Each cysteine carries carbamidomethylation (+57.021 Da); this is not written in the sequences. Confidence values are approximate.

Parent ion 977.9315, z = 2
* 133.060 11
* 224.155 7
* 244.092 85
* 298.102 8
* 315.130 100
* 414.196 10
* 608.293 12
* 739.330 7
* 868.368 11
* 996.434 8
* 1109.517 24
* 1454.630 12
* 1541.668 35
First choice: DQAVSDTELQEMSTEGSK
Match probability: 99%
Modified residues: none; Formula: C77H127N21O36S; Precursor mass error: +0.6 ppm; Share of listed intensity explained: 95%; Bonds covered: 9 of 17; From protein: Clusterin (CLU, P25473); Precursor neutral mass: 1953.848 Da; Cleavage: one end was not made by the enzyme; Stretches of unproven order: D1-Q2, D6-E8, S13-K18
Matched peaks:
* 133.060 11 [n/a]
* 224.155 7 [n/a]
* 244.092 85 [b2]
* 298.102 8 [b3-17]
* 315.130 100 [b3]
* 414.196 10 [b4]
* 608.293 12 [y6]
* 739.330 7 [y7]
* 868.368 11 [y8]
* 996.434 8 [y9]
* 1109.517 24 [y10]
* 1454.630 12 [y13]
* 1541.668 35 [y14]

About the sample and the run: Species of origin: Canis lupus familiaris. Experimental condition: strain: MDCK; material: small extracellular vesicles (100,000 g pellet) from conditioned medium; medium: culture medium without fetal bovine serum. For digestion, trypsin was used. Spectrometer: Q Exactive.